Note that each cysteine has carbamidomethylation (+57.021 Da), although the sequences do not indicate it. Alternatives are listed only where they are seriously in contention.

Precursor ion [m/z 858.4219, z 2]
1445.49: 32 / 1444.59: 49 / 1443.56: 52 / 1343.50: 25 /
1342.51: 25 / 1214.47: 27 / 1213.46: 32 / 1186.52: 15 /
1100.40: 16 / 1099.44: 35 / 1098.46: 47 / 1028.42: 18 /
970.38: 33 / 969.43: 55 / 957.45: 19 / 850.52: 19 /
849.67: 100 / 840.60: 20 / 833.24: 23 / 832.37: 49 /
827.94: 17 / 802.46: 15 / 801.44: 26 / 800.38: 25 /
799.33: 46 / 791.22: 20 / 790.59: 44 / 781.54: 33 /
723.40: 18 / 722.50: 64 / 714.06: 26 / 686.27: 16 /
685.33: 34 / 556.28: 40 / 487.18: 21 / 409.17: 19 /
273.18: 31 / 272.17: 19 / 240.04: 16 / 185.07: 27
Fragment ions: 185.07 = y_1 | 272.17 = y_2 | 409.17 = y_3 | 556.28 = y_4 | 685.33 = y_5 | 832.37 = y_6 | 969.43 = y_7 | 1098.46 = y_8 | 1213.46 = y_9 | 1342.51 = y_10 | 1443.56 = y_11 | 722.50 = y_11++ | 790.59 = y_12++ | 273.18 = b_2 | 849.67 = parent-H2O++ | 686.27 = y_5 isotope | 833.24 = y_6 isotope | 970.38 = y_7 isotope | 1099.44 = y_8 isotope | 1214.47 = y_9 isotope | 1343.50 = y_10 isotope
Call: K(+8.01)K(+8.01)TEDEHFEFHSR(+10.01) (confidence 99%)
Modifications: a heavy SILAC label on K1, a heavy SILAC label on K2 and a heavy SILAC label on R13 | Calculated monoisotopic mass: 1714.8273 Da | Mass error: +1.1 ppm | Cleavages seen: 12 of 12 | From protein: Targeting protein for Xklp2 (TPX2, Q9ULW0) | Protein positions: 448-460 | Precursor neutral mass: 1714.829 Da

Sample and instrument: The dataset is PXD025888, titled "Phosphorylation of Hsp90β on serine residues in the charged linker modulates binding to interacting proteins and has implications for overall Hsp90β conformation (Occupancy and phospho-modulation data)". Source organism: Homo sapiens. MS used: Orbitrap Fusion. The fragment scans are low resolution (about ±0.5 m/z).